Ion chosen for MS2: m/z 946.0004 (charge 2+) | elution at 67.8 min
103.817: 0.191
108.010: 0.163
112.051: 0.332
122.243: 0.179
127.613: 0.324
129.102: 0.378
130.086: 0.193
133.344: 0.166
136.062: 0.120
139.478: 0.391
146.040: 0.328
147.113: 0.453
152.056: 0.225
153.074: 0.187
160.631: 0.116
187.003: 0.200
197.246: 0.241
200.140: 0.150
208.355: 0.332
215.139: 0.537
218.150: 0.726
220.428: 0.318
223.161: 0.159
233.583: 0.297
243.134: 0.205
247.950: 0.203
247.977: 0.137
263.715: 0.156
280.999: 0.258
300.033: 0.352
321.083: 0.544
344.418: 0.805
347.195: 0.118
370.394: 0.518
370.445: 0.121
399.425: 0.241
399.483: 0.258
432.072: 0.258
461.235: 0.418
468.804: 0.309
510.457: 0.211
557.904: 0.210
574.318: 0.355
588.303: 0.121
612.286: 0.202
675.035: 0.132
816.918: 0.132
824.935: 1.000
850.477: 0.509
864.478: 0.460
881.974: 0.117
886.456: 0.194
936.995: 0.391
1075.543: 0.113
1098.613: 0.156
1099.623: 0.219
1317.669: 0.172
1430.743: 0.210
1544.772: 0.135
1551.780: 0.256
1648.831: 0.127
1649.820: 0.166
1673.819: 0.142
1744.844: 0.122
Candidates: {"ELPPEERPAAGAVINEAK": "90%"}
Elemental formula: C82H135N23O28
Theoretical neutral mass: 1889.9847 Da
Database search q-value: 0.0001
Protein match: Phenylalanine--tRNA ligase alpha subunit (pheS, P67037)
Order taken from the database: E1-L2, P3-V13
Peak assignments:
y1-H2O 129.102
y1-NH3 130.086
y1 147.113
y2-H2O 200.140
a2 215.139
y2 218.150
b2 243.134
y3 347.195
y4 461.235
y5 574.318
y16++ 824.935
precursor-H2O++ 936.995
b13 1317.669
b14 1430.743

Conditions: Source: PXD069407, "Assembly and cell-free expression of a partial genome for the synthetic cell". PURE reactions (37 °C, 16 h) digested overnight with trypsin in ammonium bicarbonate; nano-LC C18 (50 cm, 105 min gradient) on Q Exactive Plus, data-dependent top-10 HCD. Recorded for this sample: material: cell-free expression reaction (PURE system); time: 16 h at 37 °C; extract: tryptic digest. Proteolytic enzyme: trypsin.